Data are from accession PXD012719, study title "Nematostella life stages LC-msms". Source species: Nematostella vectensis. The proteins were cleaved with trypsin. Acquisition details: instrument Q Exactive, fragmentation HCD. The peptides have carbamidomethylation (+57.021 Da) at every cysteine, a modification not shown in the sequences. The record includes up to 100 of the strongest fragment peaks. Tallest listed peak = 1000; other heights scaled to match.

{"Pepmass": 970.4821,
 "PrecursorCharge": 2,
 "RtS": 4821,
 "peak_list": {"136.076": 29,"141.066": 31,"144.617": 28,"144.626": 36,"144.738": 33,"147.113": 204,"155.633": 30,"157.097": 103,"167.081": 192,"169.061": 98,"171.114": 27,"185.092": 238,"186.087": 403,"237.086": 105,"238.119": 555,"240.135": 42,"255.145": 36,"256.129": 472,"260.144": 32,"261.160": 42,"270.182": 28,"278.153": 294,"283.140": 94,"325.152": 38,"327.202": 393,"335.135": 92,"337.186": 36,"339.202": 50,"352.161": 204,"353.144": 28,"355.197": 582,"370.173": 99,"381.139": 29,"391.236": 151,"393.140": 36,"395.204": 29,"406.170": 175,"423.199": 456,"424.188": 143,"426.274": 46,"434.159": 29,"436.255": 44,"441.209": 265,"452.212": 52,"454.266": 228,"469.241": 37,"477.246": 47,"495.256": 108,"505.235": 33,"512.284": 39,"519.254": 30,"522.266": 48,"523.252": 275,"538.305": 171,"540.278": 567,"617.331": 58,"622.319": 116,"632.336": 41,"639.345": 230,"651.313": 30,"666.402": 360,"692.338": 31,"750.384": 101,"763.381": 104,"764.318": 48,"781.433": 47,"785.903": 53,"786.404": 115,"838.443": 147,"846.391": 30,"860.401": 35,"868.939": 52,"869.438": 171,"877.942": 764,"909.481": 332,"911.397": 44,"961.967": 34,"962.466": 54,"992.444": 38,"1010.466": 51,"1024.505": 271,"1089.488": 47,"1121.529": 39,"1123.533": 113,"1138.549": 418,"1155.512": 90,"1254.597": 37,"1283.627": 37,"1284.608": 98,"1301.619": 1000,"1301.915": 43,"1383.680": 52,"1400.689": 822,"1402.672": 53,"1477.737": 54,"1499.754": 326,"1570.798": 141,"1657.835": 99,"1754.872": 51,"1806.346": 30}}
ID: ANPSAVVYNDAGDKFLMK
Confidence: confident
Mods: none
Theoretical neutral mass: 1938.9509 Da
Precursor mass error: -0.7 ppm
Share of listed intensity explained: 83%
From protein: Protein disulfide-isomerase (NEMVEDRAFT_v1g218982, A7SXD7)
Residues: 309-326
Taxon: Nematostella vectensis
Residues whose order the peaks leave open: A1-N2
Marked peaks: 1301.62 = y(11), 1400.69 = y(12), 877.94 = y(16)^2+, 355.20 = PSAV internal, 540.28 = b(6), 238.12 = PSA-18 internal, 256.13 = PSA internal, 423.20 = b(5)-18, 1138.55 = y(10), 186.09 = b(2), 666.40 = y(5), 909.48 = y(8), 1499.75 = y(13), 278.15 = y(2), 523.25 = b(6)-17, 1024.51 = y(9), 441.21 = b(5), 185.09 = PS internal, 639.35 = b(7), 454.27 = PSAVV internal, 147.11 = y(1), 352.16 = b(4)-18, 167.08 = PS-18 internal, 869.44 = y(16)-17^2+, 538.31 = y(4), 391.24 = y(3), 838.44 = y(7), 424.19 = b(5)-17, 1570.80 = y(14), 622.32 = b(7)-17, 157.10 = PS-28 internal, 750.38 = y(13)^2+, 1657.84 = y(15), 370.17 = b(4), 169.06 = b(2)-17, 1284.61 = y(11)-17, 283.14 = b(3), 617.33 = PSAVVY internal, 962.47 = p-17^2+ isotope, 785.90 = y(14)^2+, 1402.67 = b(14), 1383.68 = y(12)-17, 868.94 = y(16)-18^2+, 1754.87 = y(16), 522.27 = b(6)-18, 781.43 = y(6), 261.16 = FL internal, 512.28 = a(6), 1121.53 = y(10)-17, 255.15 = a(3), 393.14 = YND internal, 961.97 = p-17^2+, 260.14 = y(2)-18, 692.34 = y(12)-17^2+, 651.31 = y(11)^2+, 136.08 = Y immonium, 270.18 = AVV internal, 353.14 = b(4)-17, 171.11 = AV internal